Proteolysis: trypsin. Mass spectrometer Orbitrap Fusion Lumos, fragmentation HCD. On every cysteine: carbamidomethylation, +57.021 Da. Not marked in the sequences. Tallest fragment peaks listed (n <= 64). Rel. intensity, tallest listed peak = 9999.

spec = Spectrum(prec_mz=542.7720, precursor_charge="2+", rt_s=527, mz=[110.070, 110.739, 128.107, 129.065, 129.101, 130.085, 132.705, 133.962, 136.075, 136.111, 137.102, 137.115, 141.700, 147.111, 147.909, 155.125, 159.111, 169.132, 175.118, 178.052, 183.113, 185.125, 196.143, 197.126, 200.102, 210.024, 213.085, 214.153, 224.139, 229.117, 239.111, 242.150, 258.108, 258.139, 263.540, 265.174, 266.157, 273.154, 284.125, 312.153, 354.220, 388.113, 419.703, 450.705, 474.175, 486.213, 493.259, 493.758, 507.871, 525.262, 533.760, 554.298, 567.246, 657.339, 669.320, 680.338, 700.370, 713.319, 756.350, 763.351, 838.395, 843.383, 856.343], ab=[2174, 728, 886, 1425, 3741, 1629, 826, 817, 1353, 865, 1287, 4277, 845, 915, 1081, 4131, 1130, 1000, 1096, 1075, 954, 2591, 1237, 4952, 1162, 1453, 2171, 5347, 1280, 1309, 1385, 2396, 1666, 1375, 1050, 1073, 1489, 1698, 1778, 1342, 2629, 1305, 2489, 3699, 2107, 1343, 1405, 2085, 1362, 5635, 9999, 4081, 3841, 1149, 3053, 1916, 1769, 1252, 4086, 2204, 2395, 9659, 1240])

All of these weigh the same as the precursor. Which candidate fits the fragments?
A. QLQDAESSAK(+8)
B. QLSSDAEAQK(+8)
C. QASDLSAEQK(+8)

B, i.e. QLSSDAEAQK(+8). Totals of matched b and y ions: 3 for A, 7 for B and 2 for C.

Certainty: 99%
Assignments: 155.125 y1 | 354.220 y3 | 554.298 y5 | 669.320 y6 | 756.350 y7 | 843.383 y8 | 242.150 b2 | 137.115 y1-H2O | 265.174 y2-H2O | 266.157 y2-NH3 | 224.139 b2-H2O | 312.153 b3-NH3 | 214.153 a2 | 533.760 precursor-H2O²⁺